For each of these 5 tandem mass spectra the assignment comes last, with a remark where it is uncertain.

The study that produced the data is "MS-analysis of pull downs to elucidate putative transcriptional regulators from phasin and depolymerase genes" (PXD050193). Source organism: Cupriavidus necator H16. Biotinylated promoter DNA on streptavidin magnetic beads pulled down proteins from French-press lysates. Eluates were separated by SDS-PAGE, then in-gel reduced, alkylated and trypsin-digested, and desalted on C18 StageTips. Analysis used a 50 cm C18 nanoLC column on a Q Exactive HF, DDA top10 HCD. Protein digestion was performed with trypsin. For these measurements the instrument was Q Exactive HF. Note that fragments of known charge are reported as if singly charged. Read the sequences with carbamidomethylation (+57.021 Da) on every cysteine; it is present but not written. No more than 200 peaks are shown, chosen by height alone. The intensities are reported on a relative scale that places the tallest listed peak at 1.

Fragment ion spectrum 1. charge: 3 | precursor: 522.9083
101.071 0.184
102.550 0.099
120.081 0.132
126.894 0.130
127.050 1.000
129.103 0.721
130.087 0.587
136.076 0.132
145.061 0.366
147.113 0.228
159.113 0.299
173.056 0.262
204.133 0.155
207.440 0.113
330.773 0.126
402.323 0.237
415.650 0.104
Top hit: [Acetyl]-M[Oxidation]IDHTGVSVSDYGK (0.60)
Identified fragments: 147.113 is y1+, 204.133 is y2+, 129.103 is y1-H2O+, 130.087 is y1-NH3+, 136.076 is imm. Y

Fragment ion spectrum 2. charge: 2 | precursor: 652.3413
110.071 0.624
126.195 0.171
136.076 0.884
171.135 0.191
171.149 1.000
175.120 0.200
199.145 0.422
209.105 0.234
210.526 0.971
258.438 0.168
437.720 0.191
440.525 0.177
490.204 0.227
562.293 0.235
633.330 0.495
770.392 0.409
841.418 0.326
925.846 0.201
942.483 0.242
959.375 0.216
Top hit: VVYTAHATATGGR (0.99)
Identified fragments: 175.120 is y1+, 562.293 is y6+, 633.330 is y7+, 770.392 is y8+, 841.418 is y9+, 942.483 is y10+, 199.145 is b2+, 171.149 is a2+, 209.105 is int(AH), 110.071 is imm. H, 136.076 is imm. Y

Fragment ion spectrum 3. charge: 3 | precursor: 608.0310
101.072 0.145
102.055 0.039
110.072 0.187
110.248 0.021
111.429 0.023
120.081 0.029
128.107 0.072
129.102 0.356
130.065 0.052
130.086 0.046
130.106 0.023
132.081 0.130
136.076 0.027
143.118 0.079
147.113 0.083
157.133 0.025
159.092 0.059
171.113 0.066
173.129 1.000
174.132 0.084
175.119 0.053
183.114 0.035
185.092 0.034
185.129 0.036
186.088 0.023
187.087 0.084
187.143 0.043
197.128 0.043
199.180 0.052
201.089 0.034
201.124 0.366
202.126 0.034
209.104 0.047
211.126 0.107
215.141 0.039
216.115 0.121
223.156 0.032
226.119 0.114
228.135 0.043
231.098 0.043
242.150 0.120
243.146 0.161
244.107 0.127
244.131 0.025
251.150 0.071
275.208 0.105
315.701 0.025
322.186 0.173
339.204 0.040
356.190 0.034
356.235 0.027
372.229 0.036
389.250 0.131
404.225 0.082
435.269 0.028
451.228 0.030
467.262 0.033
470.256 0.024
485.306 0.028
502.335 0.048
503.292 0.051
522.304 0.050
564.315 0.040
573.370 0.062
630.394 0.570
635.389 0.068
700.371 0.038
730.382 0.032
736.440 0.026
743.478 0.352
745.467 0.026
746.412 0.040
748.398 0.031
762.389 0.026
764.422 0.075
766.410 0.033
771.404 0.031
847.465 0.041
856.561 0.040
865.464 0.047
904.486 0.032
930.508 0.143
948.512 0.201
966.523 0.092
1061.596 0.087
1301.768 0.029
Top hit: TVLAHLETTIIGALNKK (0.99)
Identified fragments: 147.113 is y1+, 275.208 is y2+, 389.250 is y3+, 502.335 is y4+, 573.370 is y5+, 630.394 is y6+, 315.701 is y6++, 743.478 is y7+, 856.561 is y8+, 201.124 is b2+, 522.304 is b5+, 635.389 is b6+, 966.523 is b9+, 129.102 is y1-H2O+, 130.086 is y1-NH3+, 485.306 is y4-NH3+, 183.114 is b2-H2O+, 847.465 is b8-H2O+, 948.512 is b9-H2O+, 1061.596 is b10-H2O+, 173.129 is a2+, 143.118 is int(IG-CO), 157.133 is int(LA-CO), 171.113 is int(IG), 185.129 is int(LA), 187.143 is int(TI-CO), 197.128 is int(TI-H2O), 209.104 is int(AH), 215.141 is int(TI), 223.156 is int(HL-CO), 228.135 is int(LN), 231.098 is int(ET), 242.150 is int(IGA), 243.146 is int(NK), 251.150 is int(HL), 322.186 is int(LAH), 356.190 is int(GALN), 435.269 is int(LAHL), 451.228 is int(AHLE), 102.055 is imm. E, 110.072 is imm. H, 130.106 is y1-H2O+ isotope, 174.132 is a2+ isotope, 202.126 is b2+ isotope

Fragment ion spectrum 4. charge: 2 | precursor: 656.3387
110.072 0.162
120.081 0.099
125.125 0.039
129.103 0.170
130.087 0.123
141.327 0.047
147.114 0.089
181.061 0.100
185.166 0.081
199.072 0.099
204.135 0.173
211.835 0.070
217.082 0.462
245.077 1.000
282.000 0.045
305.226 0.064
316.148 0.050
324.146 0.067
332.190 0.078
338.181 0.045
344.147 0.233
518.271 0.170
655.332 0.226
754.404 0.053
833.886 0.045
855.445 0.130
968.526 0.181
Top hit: DEVLTVHWQGK (0.99)
Identified fragments: 147.114 is y1+, 204.135 is y2+, 332.190 is y3+, 518.271 is y4+, 754.404 is y6+, 855.445 is y7+, 968.526 is y8+, 245.077 is b2+, 344.147 is b3+, 129.103 is y1-H2O+, 130.087 is y1-NH3+, 217.082 is a2+, 316.148 is a3+, 324.146 is int(HW), 338.181 is int(TVH), 110.072 is imm. H

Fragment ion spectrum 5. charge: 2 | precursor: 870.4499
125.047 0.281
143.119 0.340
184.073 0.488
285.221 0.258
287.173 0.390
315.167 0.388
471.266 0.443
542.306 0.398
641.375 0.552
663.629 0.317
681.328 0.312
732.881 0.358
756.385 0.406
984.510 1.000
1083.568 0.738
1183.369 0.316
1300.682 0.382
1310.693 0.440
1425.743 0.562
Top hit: GSGIDGGLVVEDVAGPAAR (0.90)
Identified fragments: 471.266 is y5+, 542.306 is y6+, 641.375 is y7+, 1083.568 is y11+, 1310.693 is y14+, 1425.743 is y15+, 315.167 is b4+, 756.385 is b9+, 984.510 is b11+, 184.073 is b3-H2O+, 287.173 is a4+